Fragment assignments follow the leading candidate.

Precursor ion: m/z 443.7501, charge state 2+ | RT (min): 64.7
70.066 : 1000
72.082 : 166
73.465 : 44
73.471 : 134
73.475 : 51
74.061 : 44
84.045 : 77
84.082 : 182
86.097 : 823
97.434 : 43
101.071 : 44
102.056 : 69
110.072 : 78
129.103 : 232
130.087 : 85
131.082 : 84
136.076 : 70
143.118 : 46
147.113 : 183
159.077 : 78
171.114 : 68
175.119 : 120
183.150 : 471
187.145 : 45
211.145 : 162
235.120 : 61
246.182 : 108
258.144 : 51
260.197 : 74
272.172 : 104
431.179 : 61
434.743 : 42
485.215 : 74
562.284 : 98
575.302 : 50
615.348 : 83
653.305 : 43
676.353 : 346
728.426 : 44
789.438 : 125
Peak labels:
147.113 y1+
246.182 y2+
575.302 y5+
676.353 y6+
789.438 y7+
211.145 b2+
129.103 y1-H2O+
130.087 y1-NH3+
183.150 a2+
434.743 parent-H2O++
431.179 internal TAEE
70.066 imm(P)
72.082 imm(V)
74.061 imm(T)
84.045 imm(E-H2O)
84.082 imm(K-NH3)
86.097 imm(L/I)
102.056 imm(E)
Suggested sequence: PLTAEEVK - near certain, 99%
Modifications: none | Chemical formula: C39H67N9O14 | Calculated monoisotopic mass: 885.4807 Da | Error: +5.5 ppm | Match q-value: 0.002 | From protein: ATPase family AAA domain-containing protein 2 (Atad2, Q8CDM1) | Residues: 618-625 | Protein's organism: Mus musculus | Order taken from the database: A4-E6

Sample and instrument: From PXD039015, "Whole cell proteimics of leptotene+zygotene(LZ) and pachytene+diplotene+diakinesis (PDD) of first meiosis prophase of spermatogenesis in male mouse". Sample source (organism): Mus musculus. Peptides were produced with trypsin as the protease. Acquisition details: instrument Q Exactive Plus, fragmentation HCD.